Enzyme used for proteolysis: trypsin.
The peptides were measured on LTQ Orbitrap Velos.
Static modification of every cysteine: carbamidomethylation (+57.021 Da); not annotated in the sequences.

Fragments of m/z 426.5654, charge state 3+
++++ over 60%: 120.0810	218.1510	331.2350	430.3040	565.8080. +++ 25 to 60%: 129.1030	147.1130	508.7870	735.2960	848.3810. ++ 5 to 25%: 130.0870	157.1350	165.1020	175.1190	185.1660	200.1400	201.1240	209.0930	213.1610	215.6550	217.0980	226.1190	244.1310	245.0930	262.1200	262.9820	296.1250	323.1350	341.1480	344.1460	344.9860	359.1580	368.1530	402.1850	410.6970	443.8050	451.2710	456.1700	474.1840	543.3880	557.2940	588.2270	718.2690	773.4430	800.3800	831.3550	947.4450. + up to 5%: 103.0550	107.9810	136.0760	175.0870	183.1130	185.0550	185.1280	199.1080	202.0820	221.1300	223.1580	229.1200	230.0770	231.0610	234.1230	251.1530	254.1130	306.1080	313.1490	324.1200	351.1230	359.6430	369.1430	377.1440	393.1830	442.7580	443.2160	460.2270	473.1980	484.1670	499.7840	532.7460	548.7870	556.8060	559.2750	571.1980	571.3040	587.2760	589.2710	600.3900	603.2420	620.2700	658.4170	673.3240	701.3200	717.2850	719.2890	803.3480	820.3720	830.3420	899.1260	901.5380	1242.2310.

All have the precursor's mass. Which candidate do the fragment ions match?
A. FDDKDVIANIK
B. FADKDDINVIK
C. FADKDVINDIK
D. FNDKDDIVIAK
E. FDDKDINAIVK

D (FNDKDDIVIAK).

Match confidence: confident, 99%
Interpreted peaks: imm. F (120.0810); y(1)-H2O (129.1030); y(1)-NH3 (130.0870); y(1) (147.1130); int. IA-CO (157.1350); int. IA (185.1280); int. IV-CO (185.1660); y(2)-H2O (200.1400); y(2)-NH3 (201.1240); int. ND-CO (202.0820); int. IV (213.1610); y(4)^2 (215.6550); y(2) (218.1510); int. DI (229.1200); int. ND (230.0770); int. DD (231.0610); a(2) (234.1230); int. DK (244.1310); b(2)-NH3 (245.0930); b(2) (262.1200); y(3) (331.2350); int. DDI (344.1460); int. DKD (359.1580); b(6)-NH3^2 (359.6430); b(6)^2 (368.1530); b(3) (377.1440); y(4) (430.3040); y(8)-NH3^2 (442.7580); int. DDIV (443.2160); y(8)^2 (451.2710); int. NDKD (473.1980); int. DKDD (474.1840); y(9)-H2O^2 (499.7840); y(9)^2 (508.7870); y(5) (543.3880); y(10)-H2O^2 (556.8060); y(10)-NH3^2 (557.2940); y(10)^2 (565.8080); b(5)-NH3 (603.2420); b(5) (620.2700); y(6) (658.4170); b(6)-H2O (717.2850); b(6)-NH3 (718.2690); b(6) (735.2960); y(7) (773.4430); b(7)-NH3 (831.3550); b(7) (848.3810); y(8) (901.5380); b(8) (947.4450)